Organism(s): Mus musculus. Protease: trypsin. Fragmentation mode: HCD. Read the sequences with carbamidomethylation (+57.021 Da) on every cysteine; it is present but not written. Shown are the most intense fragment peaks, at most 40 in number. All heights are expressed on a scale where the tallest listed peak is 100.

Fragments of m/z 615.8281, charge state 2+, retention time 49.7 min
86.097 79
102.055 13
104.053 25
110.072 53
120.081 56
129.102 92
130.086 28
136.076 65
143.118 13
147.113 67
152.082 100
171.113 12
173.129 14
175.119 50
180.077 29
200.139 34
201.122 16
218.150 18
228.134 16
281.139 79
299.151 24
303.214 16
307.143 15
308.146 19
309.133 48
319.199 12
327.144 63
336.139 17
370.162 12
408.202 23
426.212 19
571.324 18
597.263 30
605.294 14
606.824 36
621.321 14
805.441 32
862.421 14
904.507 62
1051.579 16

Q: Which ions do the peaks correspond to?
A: 86.10 (immonium L/I); 110.07 (immonium H); 120.08 (immonium F); 129.10 (y1-H2O); 130.09 (y1-NH3); 143.12 (int. VA-CO); 147.11 (y1); 152.08 (a1); 171.11 (int. VA); 180.08 (b1); 200.14 (y2-H2O); 201.12 (y2-NH3); 218.15 (y2); 299.15 (a2); 309.13 (b2-H2O); 319.20 (y3); 327.14 (b2); 408.20 (b3-H2O); 426.21 (b3); 606.82 (precursor-H2O 2+); 621.32 (y6); 805.44 (y8); 904.51 (y9); 1051.58 (y10)

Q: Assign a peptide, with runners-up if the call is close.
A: [+42.0106]-HFVALSTNTAK
Confidence: probable, 85%

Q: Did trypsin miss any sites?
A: Zero missed sites.